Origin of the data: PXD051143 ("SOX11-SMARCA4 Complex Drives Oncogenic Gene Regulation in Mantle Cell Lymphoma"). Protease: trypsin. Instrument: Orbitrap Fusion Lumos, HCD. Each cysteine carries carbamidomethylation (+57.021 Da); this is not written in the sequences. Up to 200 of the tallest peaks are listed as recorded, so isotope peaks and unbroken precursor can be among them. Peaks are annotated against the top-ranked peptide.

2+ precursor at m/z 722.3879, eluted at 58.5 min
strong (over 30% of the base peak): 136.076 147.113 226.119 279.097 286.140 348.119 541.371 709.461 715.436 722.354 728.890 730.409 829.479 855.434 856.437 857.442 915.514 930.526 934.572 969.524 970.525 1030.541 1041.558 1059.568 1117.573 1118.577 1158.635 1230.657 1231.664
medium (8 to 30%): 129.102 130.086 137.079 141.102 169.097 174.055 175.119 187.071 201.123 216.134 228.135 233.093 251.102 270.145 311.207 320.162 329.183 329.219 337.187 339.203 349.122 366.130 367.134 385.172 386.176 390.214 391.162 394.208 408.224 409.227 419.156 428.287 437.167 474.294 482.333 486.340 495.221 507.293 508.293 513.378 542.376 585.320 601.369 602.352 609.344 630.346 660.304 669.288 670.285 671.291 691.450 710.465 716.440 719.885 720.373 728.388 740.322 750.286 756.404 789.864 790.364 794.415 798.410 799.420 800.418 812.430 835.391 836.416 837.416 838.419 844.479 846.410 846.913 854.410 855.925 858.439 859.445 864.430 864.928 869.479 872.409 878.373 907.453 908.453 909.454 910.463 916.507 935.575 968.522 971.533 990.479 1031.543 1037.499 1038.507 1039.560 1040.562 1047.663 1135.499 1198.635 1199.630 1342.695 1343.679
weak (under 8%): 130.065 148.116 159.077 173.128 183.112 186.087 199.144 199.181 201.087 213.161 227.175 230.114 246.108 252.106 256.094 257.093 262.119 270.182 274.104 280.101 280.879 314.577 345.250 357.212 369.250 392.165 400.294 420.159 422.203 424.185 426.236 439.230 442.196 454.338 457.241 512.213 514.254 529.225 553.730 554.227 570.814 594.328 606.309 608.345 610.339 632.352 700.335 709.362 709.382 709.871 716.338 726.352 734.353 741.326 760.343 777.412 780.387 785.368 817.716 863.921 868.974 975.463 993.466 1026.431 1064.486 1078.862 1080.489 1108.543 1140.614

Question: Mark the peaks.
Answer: 175.119 = y1+ | 486.340 = y4+ | 601.369 = y5+ | 730.409 = y6+ | 829.479 = y7+ | 930.526 = y8+ | 1059.568 = y9+ | 1158.635 = y10+ | 187.071 = b2+ | 286.140 = b3+ | 514.254 = b5+ | 1041.558 = y9-H2O+ | 570.814 = y10-H2O++ | 159.077 = a2+

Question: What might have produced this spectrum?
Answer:
1) GEVVETVEDVIVR (prob. 99%)

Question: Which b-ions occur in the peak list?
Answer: b2, b3 and b5.

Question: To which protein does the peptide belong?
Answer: Bromodomain-containing protein 8 (BRD8, Q9H0E9), residues 86 to 98.

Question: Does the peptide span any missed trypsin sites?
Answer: No site was missed.

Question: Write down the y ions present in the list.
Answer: y1, y4, y5, y6, y7, y8, y9 and y10.